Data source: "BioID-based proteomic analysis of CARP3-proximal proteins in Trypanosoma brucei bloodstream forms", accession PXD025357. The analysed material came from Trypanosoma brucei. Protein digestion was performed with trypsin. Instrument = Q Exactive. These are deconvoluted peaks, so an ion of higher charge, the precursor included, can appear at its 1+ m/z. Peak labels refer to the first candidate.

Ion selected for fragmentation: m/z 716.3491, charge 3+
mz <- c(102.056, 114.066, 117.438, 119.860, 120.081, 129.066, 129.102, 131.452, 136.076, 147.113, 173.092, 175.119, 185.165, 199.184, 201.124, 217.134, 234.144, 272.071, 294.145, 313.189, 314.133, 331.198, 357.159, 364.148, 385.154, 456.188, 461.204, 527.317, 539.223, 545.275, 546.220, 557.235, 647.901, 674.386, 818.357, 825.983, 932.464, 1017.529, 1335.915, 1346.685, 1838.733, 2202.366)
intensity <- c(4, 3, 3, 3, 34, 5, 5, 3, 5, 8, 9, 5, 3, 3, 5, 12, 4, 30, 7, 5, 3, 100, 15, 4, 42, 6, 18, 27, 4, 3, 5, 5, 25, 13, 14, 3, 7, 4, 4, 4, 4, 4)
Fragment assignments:
y1: 147.113
y2: 234.144
y3: 331.198
y5: 527.317
y6: 674.386
y9: 1017.529
y12: 1346.685
b2: 272.071
b3: 385.154
b4: 456.188
b5: 557.235
y1-H2O: 129.102
y3-H2O: 313.189
b5-H2O: 539.223
a3: 357.159
internal-AT: 173.092
internal-FTD: 364.148
internal-PFTD: 461.204
imm. E: 102.056
imm. F: 120.081
Peptide: [Gln->pyro-Glu]-QC[Carbamidomethyl]IATPFTDLEDVFPVPSK
Match probability: 0.99
Mods: cyclisation to pyroglutamate on the N-terminus and carbamidomethylation on C2
Calculated mass: 2146.0293 Da
Share of listed intensity explained: 72%
Bonds covered: 11 of 18
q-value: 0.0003
Measured neutral mass: 2146.025 Da
Residues whose order the peaks leave open: Q1-C2, P6-F7, T8-L10, E11-V13, P15-V16